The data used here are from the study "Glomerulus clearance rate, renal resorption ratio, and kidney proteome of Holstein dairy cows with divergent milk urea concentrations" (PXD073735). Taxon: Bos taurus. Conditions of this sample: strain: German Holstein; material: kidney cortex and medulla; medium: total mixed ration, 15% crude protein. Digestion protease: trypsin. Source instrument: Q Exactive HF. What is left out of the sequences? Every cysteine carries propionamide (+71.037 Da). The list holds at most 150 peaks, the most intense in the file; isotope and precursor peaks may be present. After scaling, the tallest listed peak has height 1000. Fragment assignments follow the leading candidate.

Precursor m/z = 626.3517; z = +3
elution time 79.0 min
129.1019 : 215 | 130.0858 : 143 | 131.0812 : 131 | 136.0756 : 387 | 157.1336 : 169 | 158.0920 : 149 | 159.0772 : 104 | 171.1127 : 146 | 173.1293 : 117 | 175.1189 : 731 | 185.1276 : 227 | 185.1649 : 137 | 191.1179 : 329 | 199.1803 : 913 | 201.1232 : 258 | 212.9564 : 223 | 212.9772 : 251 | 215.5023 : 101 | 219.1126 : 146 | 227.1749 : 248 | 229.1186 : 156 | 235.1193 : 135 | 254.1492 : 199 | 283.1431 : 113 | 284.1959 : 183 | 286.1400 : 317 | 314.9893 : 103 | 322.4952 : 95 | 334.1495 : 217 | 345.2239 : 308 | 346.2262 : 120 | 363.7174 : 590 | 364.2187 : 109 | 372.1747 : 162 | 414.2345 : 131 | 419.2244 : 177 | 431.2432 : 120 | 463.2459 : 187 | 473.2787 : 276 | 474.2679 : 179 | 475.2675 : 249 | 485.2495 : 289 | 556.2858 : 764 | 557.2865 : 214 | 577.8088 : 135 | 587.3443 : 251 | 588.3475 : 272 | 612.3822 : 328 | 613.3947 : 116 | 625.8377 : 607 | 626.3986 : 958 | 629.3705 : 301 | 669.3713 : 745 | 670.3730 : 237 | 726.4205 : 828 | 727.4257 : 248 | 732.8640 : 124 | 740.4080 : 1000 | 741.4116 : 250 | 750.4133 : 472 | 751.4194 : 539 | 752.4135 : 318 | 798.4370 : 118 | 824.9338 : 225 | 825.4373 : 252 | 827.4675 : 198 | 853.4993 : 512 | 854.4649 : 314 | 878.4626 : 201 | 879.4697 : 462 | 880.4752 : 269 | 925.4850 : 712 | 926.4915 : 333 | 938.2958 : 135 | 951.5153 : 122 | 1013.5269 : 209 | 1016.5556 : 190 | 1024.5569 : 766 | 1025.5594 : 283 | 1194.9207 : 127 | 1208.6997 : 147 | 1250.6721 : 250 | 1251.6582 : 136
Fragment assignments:
* 175.1189 = y1 +R
* 485.2495 = y3 +YF
* 556.2858 = y4 +A
* 669.3713 = y5 +L
* 740.4080 = y6 +A
* 853.4993 = y7 +L
* 159.0772 = b2 +AS
* 854.4649 = b9
* 925.4850 = b10 +A
* 463.2459 = b10^2
* 1024.5569 = b11 +V
* 1208.6997 = b13 +LA
* 158.0920 = y1-NH3
* 254.1492 = b3-H2O
* 131.0812 = a2
* 284.1959 = int AVL
* 136.0756 = Y immonium
* 557.2865 = y4 isotope
* 670.3730 = y5 isotope
* 741.4116 = y6 isotope
* 926.4915 = b10 isotope
* 1025.5594 = b11 isotope
First choice: ASLLAGHGFAVLALAYFR
Assignment confidence: 99%
Modifications: none
Formula: C90H137N23O21
Monoisotopic mass: 1876.0359 Da
Matched intensity: 36%
Organism: Bos taurus
Order not fixed by the main ion series: A1-S2, L3-F9, Y16-F17